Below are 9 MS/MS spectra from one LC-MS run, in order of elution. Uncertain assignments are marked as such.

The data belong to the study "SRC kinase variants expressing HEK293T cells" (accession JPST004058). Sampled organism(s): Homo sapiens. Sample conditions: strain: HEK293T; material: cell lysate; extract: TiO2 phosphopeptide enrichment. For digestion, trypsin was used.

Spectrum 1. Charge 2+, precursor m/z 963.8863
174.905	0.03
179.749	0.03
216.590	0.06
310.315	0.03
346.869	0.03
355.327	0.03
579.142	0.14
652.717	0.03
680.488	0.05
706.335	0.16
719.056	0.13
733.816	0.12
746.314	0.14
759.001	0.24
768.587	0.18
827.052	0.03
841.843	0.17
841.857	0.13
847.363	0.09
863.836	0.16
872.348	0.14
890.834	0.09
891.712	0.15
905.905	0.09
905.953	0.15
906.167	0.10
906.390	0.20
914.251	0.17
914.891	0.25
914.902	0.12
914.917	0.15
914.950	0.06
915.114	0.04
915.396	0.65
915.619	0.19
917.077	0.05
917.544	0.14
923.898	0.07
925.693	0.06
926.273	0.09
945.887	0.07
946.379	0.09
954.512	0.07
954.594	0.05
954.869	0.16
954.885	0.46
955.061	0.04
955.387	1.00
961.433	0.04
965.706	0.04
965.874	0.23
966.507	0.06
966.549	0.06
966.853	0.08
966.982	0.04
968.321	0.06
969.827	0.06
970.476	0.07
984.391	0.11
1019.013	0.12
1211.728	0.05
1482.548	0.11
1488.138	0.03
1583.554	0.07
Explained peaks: y7+ 872.35, y12++ 733.82, y14++ +TD 841.84, b8+ 984.39, b15++ 890.83, b13-H2O+ 1482.55, precursor-H3PO4++ 914.89, precursor-H2O++ 954.89, precursor-NH3++ 955.39
Best match: EDTDHEEKASNEDVT[Phospho]K 45%; else EDTDHEEKAS[Phospho]NEDVTK 45%
The site of the modification is ambiguous.
Taxon: Homo sapiens

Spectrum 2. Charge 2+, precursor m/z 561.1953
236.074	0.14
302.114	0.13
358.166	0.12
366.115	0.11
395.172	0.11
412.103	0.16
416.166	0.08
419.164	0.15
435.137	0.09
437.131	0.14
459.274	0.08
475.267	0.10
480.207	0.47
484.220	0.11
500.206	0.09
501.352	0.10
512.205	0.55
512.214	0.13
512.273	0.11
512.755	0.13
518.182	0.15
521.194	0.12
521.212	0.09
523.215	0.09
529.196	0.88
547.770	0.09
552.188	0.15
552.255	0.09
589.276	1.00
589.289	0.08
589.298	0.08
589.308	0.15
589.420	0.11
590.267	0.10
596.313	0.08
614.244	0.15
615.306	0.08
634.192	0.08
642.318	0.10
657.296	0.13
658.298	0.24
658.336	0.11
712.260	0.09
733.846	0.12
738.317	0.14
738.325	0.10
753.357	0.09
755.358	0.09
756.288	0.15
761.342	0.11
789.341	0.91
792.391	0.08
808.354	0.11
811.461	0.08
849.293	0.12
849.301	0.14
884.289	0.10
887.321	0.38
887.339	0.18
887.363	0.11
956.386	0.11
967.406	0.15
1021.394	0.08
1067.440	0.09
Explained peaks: y5+ 589.28, y6+ +S[Phospho] 756.29, y7+ +M 887.32, b3+ +SM[Oxidation]M 366.12, y6-H3PO4+ 658.30, y7-H3PO4+ 789.34, y7-H3PO4++ 395.17, b4-H3PO4+ 435.14, b8-H3PO4+ 849.29, precursor-H3PO4++ 512.21, precursor-CH4SO++ 529.20, precursor-H2O++ 552.19
Best match: SM[Oxidation]MS[Phospho]PMADR 99%
Taxon: Homo sapiens; Stretches of unproven order: S1-M2, P5-R9

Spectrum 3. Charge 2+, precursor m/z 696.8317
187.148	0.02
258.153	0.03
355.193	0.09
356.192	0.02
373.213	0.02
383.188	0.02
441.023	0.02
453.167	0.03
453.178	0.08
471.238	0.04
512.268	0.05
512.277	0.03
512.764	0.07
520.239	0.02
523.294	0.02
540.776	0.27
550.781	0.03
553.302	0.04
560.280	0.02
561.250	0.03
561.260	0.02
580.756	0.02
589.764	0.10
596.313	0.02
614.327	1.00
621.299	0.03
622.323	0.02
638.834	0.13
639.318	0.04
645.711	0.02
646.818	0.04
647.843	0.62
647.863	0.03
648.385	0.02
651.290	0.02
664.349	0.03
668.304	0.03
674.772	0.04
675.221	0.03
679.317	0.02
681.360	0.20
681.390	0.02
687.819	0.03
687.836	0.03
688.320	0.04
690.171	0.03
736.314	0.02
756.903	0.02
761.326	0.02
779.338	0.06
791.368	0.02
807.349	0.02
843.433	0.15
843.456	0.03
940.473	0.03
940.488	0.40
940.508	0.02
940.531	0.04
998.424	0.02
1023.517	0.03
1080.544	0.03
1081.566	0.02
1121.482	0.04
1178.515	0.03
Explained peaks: y3+ +TPR 373.21, y6+ +PGS 614.33, y8+ +TQ 843.43, y9+ +P 940.49, y10++ +T[Phospho] 561.25, y11+ +G 1178.52, y11++ 589.76, b4+ 453.18, b7+ +PTQ 779.34, b11+ 1121.48, y3-NH3+ 356.19, y6-H2O+ 596.31, y10-H3PO4++ 512.27, y11-H3PO4+ 1080.54, y11-H3PO4++ 540.78, y11-H2O++ 580.76, b4-H3PO4+ 355.19, b6-H3PO4+ 553.30, b7-H3PO4+ 681.36, b7-H2O+ 761.33, b11-H3PO4+ 1023.52, a2+ 187.15, precursor-H3PO4++ 647.84, precursor-H2O++ 687.82, precursor-NH3++ 688.32
Best match: TLGT[Phospho]PTQPGSTPR 99%
Taxon: Homo sapiens; Stretches of unproven order: T1-L2, T6-Q7, P8-S10, P12-R13

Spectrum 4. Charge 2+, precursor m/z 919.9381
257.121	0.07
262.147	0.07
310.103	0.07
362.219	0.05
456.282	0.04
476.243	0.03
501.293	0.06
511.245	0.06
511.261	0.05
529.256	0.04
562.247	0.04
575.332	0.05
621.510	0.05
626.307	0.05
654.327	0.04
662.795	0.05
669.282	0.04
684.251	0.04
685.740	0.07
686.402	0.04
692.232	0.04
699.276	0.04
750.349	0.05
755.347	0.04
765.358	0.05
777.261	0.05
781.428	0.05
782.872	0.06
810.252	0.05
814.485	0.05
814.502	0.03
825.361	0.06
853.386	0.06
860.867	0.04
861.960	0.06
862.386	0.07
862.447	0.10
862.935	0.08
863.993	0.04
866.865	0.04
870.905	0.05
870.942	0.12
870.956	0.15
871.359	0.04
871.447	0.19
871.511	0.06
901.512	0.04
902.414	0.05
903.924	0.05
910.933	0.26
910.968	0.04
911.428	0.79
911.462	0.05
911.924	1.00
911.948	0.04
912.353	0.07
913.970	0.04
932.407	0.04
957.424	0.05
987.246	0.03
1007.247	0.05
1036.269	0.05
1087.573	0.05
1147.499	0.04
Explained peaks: y2+ +SR 262.15, y4+ +DV 476.24, y7+ +KPI 814.49, y8+ +S 901.51, y10+ +AD 1087.57, b2+ +QQ 257.12, y15-H2O++ 782.87, b5-NH3+ 511.25, b7-H3PO4+ 654.33, precursor-H3PO4++ 870.94, precursor-H2O++ 910.93, precursor-NH3++ 911.43, precursor-H3PO4++ 13C 871.45, precursor-NH3++ 13C 911.92
Best match: QQSIAGS[Phospho]ADSKPIDVSR 85%; else QQS[Phospho]IAGSADSKPIDVSR 5%
The site of the modification is ambiguous.
Taxon: Homo sapiens; Stretches of unproven order: S3-S7, A8-D9, K11-I13, D14-V15, S16-R17

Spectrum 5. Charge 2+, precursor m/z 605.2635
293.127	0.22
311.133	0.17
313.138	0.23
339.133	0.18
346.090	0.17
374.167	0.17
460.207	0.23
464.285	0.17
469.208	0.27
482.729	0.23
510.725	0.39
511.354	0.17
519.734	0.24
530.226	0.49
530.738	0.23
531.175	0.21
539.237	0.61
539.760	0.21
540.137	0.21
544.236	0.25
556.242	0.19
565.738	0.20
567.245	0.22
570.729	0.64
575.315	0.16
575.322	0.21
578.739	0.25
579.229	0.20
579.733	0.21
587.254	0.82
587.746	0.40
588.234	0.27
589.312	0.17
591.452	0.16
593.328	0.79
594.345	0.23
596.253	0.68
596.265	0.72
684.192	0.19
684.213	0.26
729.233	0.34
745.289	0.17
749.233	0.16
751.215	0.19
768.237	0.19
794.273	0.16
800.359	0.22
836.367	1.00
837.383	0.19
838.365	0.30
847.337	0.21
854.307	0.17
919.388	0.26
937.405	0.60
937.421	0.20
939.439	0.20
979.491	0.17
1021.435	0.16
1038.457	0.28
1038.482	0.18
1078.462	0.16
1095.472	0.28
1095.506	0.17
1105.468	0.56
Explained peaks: y4+ 464.29, y5+ +E 593.33, y6+ +Y[Phospho] 836.37, y7+ +T 937.41, y7++ 469.21, y8+ +T 1038.46, y8++ 519.73, y9+ +G 1095.47, b4+ 374.17, y5-H2O+ 575.32, y7-H2O+ 919.39, y7-H2O++ 460.21, y8-NH3+ 1021.44, y8-H2O++ 510.73, y9-NH3+ 1078.46, y9-H2O++ 539.24, precursor-H2O++ 596.25
Best match: NGTTY[Phospho]EGIFK 99%
Taxon: Homo sapiens; Stretches of unproven order: G7-K10

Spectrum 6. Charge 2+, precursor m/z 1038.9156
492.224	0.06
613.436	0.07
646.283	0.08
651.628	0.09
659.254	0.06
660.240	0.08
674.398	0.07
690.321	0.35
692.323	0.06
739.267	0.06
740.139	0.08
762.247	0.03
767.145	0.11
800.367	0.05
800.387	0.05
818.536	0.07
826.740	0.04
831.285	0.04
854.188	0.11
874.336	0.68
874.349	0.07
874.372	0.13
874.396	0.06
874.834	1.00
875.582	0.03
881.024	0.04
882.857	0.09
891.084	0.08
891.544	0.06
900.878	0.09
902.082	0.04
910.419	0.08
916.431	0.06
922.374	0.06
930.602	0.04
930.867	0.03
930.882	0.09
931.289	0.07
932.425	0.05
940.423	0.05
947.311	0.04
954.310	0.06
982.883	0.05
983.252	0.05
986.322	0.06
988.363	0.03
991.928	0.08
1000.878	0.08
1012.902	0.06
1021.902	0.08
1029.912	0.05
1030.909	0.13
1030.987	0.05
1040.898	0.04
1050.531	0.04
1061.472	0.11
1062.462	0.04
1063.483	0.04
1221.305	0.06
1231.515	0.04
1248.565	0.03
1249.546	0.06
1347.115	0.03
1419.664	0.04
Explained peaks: y4+ 492.22, y6+ +PT 690.32, y8+ +NQ 932.43, y9+ +E 1061.47, y13++ 874.34, y14++ +I 930.88, y7-H2O+ 800.37, y14-NH3++ 922.37, precursor-H2O++ 1029.91
Best match: SEIPC[Carbamidomethyl]Y[Phospho]WENQPTGC[Carbamidomethyl]QK 90%
Stretches of unproven order: S1-E2, P4-W7, N9-Q10, P11-T12, G13-K16

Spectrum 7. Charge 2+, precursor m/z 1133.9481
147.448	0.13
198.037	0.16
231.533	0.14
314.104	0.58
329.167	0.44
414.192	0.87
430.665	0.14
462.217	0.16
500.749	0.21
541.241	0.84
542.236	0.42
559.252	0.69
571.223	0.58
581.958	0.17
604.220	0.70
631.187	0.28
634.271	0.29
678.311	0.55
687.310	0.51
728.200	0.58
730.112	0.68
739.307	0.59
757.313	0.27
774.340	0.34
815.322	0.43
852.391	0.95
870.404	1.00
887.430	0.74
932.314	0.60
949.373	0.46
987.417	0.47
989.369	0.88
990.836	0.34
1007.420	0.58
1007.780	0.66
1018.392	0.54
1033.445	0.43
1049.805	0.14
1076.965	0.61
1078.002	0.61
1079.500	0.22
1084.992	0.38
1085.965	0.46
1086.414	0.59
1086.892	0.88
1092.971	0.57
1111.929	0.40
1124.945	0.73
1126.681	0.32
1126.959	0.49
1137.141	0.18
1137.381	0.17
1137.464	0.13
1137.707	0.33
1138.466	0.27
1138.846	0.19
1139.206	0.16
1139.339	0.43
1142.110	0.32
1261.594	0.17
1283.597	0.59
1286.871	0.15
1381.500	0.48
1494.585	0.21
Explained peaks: y5+ 634.27, y10+ 1137.46, b5+ 559.25, b6+ +Q 687.31, b7+ +S 774.34, b8+ +L 887.43, y9-H2O+ 1018.39, b5-H2O+ 541.24, b7-NH3+ 757.31, b8-NH3+ 870.40, precursor-H2O++ 1124.95
Best match: QPFADQSLY[Phospho]TADSENEEDK 80%; else QPFADQSLYTADS[Phospho]ENEEDK 10%
The site of the modification is ambiguous.
Taxon: Homo sapiens

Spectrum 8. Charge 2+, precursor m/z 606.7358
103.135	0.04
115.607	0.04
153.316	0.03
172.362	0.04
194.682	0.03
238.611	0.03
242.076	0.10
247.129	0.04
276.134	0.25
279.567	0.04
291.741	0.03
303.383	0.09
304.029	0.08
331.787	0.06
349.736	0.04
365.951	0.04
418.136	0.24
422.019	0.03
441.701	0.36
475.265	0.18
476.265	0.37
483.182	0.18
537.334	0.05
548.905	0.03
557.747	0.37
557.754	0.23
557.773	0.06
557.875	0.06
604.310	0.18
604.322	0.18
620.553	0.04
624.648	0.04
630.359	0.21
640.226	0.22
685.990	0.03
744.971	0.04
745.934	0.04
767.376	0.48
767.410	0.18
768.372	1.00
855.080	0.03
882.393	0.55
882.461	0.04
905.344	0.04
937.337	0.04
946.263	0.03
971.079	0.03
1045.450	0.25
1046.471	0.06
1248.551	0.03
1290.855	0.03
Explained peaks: y4+ 475.27, y5+ +E 604.31, y6+ +Y 767.38, y7+ +D 882.39, y7++ 441.70, y8+ +Y 1045.45, b5-H3PO4+ 640.23, precursor-H3PO4++ 557.75
Best match: S[Phospho]YDYEAWAK 95%
Taxon: Homo sapiens; Stretches of unproven order: A6-K9

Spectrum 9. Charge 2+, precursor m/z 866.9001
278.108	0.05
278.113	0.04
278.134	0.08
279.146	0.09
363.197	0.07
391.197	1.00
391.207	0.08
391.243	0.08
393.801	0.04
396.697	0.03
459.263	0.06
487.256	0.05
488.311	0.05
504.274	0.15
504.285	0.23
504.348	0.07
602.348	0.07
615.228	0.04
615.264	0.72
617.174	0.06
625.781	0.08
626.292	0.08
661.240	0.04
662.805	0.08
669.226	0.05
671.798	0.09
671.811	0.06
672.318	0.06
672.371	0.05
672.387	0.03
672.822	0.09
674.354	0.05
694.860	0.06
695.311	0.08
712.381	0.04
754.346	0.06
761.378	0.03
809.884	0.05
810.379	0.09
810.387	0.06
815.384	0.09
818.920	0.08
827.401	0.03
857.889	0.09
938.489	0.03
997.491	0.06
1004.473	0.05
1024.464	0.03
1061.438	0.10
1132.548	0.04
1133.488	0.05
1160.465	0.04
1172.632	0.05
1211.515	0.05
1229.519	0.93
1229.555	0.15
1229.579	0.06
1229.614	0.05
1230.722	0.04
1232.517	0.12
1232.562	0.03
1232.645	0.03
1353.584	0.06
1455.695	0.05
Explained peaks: y5+ 674.35, y6+ +S 761.38, y8+ +GY[Phospho] 1061.44, y10+ +PA 1229.52, y10++ 615.26, y11++ +L 671.81, y12+ +L 1455.70, y13++ +Y 809.88, b2+ +NY 278.11, b3+ +L 391.20, b4+ +L 504.29, b6+ +PA 672.37, y10-H2O+ 1211.52, y11-H2O++ 662.81, b4-NH3+ 487.26, a3+ 363.20, precursor-H2O++ 857.89, y11++ 13C 672.32, y11++ 13C2 672.82, y13++ 13C 810.38, y13++ 13C 810.39
Best match: NYLLPAGY[Phospho]SLEEQR 98%
Taxon: Homo sapiens; Stretches of unproven order: P5-A6, G7-Y8, L10-R14